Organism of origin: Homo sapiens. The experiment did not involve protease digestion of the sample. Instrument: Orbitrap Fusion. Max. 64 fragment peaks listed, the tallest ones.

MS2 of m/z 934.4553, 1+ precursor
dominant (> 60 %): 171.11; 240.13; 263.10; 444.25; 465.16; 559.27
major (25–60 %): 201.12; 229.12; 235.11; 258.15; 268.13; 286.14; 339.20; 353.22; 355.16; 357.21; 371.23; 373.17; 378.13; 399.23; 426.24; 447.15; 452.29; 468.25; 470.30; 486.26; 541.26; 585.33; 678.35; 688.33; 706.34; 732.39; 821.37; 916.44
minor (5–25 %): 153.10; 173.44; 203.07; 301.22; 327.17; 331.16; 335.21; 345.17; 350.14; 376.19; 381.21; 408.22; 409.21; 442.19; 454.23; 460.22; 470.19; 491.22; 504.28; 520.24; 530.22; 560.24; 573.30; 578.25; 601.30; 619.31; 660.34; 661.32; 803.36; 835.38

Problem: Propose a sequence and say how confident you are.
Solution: VTGVLDDCL (firm, 99%)

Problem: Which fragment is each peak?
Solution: 201.12 is b2; 235.11 is y2; 258.15 is b3; 339.20 is b4-H2O; 350.14 is y3; 357.21 is b4; 371.23 is internal-TGVL; 447.15 is y4-H2O; 452.29 is b5-H2O; 465.16 is y4; 470.30 is b5; 560.24 is y5-H2O; 578.25 is y5; 585.33 is b6; 803.36 is b8; 835.38 is y8; 916.44 is prec-H2O

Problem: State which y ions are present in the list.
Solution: y2, y3, y4, y5 and y8.

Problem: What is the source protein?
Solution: ERO1-like protein beta (ERO1B, Q86YB8), residues 35 to 43.

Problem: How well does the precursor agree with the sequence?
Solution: The m/z calculates to 934.4550, so the error is +0.3 ppm.